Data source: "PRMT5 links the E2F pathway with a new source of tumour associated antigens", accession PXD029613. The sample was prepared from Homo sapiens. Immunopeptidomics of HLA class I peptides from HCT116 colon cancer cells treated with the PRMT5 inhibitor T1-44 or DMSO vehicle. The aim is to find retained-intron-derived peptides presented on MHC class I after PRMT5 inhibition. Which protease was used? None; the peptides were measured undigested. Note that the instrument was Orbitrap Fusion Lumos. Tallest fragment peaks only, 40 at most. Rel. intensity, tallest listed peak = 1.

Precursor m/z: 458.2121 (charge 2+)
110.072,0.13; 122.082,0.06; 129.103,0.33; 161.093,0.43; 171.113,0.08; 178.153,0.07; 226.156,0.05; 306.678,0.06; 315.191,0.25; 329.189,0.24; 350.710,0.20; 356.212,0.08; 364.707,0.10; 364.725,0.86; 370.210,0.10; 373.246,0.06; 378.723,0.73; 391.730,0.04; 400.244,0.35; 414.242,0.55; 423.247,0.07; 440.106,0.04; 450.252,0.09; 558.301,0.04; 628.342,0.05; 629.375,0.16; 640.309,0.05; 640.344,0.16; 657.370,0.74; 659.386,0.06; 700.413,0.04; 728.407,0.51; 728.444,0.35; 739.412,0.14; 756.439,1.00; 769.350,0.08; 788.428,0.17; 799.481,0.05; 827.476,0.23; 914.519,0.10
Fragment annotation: b6 640.309 | b7 +E 769.350 | a3 329.189
Peptide call: AERPGEEGA, good
Modified residues: none; Formula: C36H58N12O16; Error: +0.3 ppm; Share of listed intensity explained: 4%; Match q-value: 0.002; Protein's organism: Homo sapiens